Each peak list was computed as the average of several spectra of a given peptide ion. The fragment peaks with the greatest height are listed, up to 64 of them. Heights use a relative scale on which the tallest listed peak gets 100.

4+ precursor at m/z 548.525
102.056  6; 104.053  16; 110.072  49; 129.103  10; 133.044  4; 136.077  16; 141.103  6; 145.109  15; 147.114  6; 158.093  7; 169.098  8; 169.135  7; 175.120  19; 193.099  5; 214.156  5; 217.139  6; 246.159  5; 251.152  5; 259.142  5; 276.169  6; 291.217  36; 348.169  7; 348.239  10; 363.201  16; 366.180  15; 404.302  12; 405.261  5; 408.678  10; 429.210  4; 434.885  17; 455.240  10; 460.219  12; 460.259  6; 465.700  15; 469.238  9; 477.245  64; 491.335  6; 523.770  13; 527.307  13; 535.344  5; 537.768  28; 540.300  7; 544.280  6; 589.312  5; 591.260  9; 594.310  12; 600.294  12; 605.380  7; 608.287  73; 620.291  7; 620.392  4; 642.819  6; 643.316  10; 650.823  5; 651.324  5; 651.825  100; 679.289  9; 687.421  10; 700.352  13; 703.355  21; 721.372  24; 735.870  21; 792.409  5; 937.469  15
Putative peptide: (itraq4)-TNQTNPHHLDPAIMNSTR - 99%
Calculated monoisotopic mass: 2190.0722 Da
Share of listed intensity explained: 69%
Cleavages seen: 14 of 17
Order not fixed by the main ion series: N2-T4, P6-H7
Annotated peaks:
- imm M, 104.053
- imm H, 110.072
- int PA-CO, 141.103
- cleaved tag, 145.109
- y(1)-NH3, 158.093
- int PA, 169.098
- y(1), 175.120
- b(1), 246.159
- int HL, 251.152
- y(2)-NH3, 259.142
- y(2), 276.169
- y(3), 363.201
- int HLD, 366.180
- b(10)+++, 434.885
- y(4)-NH3, 460.219
- b(7)++, 469.238
- y(4), 477.245
- b(8)++, 537.768
- b(4), 589.312
- y(5)-NH3, 591.260
- b(9)++, 594.310
- int PHHLD, 600.294
- y(5), 608.287
- b(10)-H2O++, 642.819
- b(10)-NH3++, 643.316
- b(10)++, 651.825
- b(11)++, 700.352
- b(5), 703.355
- y(6), 721.372
- b(12)++, 735.870
- y(7), 792.409
- b(7), 937.469

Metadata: The sample comes from Plasmodium falciparum. Precursor fragmentation: HCD.